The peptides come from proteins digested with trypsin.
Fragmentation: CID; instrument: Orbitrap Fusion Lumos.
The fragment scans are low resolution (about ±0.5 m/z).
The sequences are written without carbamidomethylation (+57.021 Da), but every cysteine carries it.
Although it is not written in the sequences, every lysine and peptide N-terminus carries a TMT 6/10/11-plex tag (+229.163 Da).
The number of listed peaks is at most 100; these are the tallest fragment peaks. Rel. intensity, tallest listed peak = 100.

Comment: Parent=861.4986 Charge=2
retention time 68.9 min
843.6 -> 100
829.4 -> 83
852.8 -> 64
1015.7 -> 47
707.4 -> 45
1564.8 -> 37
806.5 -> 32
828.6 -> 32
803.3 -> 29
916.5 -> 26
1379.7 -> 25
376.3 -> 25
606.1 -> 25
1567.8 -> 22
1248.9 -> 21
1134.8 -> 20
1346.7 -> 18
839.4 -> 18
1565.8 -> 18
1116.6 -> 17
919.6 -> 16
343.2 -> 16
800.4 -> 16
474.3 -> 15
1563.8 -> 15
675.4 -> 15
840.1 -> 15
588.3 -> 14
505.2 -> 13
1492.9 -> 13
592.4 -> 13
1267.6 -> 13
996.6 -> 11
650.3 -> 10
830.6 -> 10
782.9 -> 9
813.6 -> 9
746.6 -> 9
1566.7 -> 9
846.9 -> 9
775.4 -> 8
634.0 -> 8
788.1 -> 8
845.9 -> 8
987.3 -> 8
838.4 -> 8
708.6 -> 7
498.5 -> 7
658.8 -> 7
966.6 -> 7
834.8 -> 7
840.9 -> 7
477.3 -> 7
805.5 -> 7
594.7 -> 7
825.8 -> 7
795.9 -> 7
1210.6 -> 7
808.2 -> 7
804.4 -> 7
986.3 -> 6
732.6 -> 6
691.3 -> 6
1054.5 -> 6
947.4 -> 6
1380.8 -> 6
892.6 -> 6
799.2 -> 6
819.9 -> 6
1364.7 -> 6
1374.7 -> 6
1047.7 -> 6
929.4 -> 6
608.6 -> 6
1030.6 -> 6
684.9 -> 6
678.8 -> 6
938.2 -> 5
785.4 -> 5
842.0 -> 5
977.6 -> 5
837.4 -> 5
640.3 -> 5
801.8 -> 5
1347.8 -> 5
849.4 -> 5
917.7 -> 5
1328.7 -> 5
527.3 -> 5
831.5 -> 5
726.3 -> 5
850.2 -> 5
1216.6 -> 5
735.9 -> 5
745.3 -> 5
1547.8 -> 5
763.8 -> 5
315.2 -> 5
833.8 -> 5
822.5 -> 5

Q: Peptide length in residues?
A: Number of residues: 11.

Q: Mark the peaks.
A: y1 = 376.3 | y2 = 505.2 | y3 = 606.1 | y4 = 707.4 | y5 = 806.5 | y6 = 919.6 | y7 = 1047.7 | y8 = 1134.8 | y9 = 1248.9 | y10 = 1379.7 | b1 = 343.2 | b2 = 474.3 | b3 = 588.3 | b4 = 675.4 | b5 = 803.3 | b6 = 916.5 | b7 = 1015.7 | b8 = 1116.6 | b10 = 1346.7 | y7-NH3 = 1030.6 | b5-H2O = 785.4 | b10-H2O = 1328.7 | a1 = 315.2 | a5 = 775.4 | p-H2O^2+ = 852.8 | b5 M+1 = 804.4 | b6 M+1 = 917.7 | b10 M+1 = 1347.8 | y10 M+1 = 1380.8

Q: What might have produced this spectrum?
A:
1) LMNSQLVTTEK (prob. 99%)

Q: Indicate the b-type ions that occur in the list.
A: b1, b2, b3, b4, b5, b6, b7, b8 and b10.